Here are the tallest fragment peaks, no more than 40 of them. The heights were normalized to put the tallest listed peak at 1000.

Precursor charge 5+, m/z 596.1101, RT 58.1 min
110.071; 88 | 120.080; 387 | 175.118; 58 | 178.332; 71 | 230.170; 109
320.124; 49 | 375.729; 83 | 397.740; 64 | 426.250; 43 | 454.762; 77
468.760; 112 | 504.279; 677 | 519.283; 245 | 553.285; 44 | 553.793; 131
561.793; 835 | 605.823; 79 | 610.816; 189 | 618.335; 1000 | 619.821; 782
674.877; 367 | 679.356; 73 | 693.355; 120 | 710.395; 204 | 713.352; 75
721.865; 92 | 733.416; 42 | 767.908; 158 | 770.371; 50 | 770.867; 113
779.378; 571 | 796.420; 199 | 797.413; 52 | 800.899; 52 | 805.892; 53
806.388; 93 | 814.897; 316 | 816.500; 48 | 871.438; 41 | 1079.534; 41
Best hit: HGK[TMT6plex]ELGGESNFGDALLDAGESMK[TMT6plex]R (99%)
Formula: C121[13C]8H208N34[15N]2O42S; Monoisotopic mass: 2975.5177 Da; Mass error: -1.2 ppm; Intensity explained: 94%; Backbone bonds with an ion: 15 of 23; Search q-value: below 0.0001; Protein: Endophilin-A2 (SH3GL1, Q99961); Protein positions: 100-123; Order taken from the database: H1-L5, S9-N10, G19-E20, S21-K23
Fragment ions: 618.335 -> y9^2+; 561.793 -> y8^2+; 619.821 -> b10^2+; 504.279 -> y7^2+; 779.378 -> b13^2+; 120.080 -> imm. F; 674.877 -> y10^2+; 814.897 -> b14^2+; 519.283 -> b8^2+; 710.395 -> y11^2+; 796.420 -> y13^2+; 610.816 -> b10-18^2+; 767.908 -> y12^2+; 553.793 -> b9-18^2+; 693.355 -> b11^2+; 770.867 -> b13-17^2+; 468.760 -> y6^2+; 230.170 -> whole tag; 806.388 -> b14-17^2+; 721.865 -> b12^2+; 110.071 -> imm. H; 375.729 -> y4^2+; 454.762 -> b7^2+; 713.352 -> b12-17^2+; 397.740 -> b5^2+; 175.118 -> y1; 805.892 -> b14-18^2+; 770.371 -> b13-18^2+; 320.124 -> int(FGD); 553.285 -> y8-17^2+; 426.250 -> b6^2+; 871.438 -> b15^2+

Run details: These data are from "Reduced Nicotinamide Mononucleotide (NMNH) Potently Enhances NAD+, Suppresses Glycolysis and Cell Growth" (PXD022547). Species of origin: Homo sapiens. Sample conditions: material: cultured cells. Proteins were subjected to digestion with trypsin. Instrument: Orbitrap Fusion Lumos; fragmentation: HCD.